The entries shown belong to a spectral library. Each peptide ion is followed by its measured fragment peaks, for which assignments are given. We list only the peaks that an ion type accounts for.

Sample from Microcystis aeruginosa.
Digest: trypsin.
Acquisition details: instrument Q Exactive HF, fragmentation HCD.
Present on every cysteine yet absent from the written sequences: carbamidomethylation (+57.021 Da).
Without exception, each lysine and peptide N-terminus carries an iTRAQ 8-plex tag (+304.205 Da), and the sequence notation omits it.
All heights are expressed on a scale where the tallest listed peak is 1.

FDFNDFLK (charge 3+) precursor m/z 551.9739
451.315 : 1.00 y1
567.303 : 0.60 b2
564.398 : 0.36 y2
943.440 : 0.36 b5
305.208 : 0.24 whole tag
714.371 : 0.12 b3
424.284 : 0.10 a1
828.410 : 0.08 b4
Match confidence: 99%

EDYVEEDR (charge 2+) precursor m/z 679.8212
175.119 : 1.00 y1
549.282 : 0.42 b2
810.363 : 0.41 y6
290.146 : 0.40 y2
434.253 : 0.24 b1
712.343 : 0.20 b3
136.076 : 0.18 imm. Y
158.093 : 0.17 y1-NH3
419.189 : 0.15 y3
925.388 : 0.14 y7
112.087 : 0.12 imm. R-NH3
273.120 : 0.11 y2-NH3
102.055 : 0.08 imm. E
940.457 : 0.07 b5
647.296 : 0.06 y5
684.347 : 0.04 a3
245.077 : 0.04 internal-ED
908.362 : 0.04 y7-NH3
406.260 : 0.04 a1
Match confidence: 99%

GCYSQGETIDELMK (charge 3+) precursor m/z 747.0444
451.315 : 1.00 y1
305.208 : 0.37 whole tag
582.349 : 0.27 y2
136.076 : 0.26 imm. Y
102.055 : 0.20 imm. E
900.416 : 0.16 b5
522.262 : 0.15 b2
685.324 : 0.14 b3
101.071 : 0.14 imm. Q
939.502 : 0.13 y5
1086.483 : 0.12 b7
Match confidence: 99%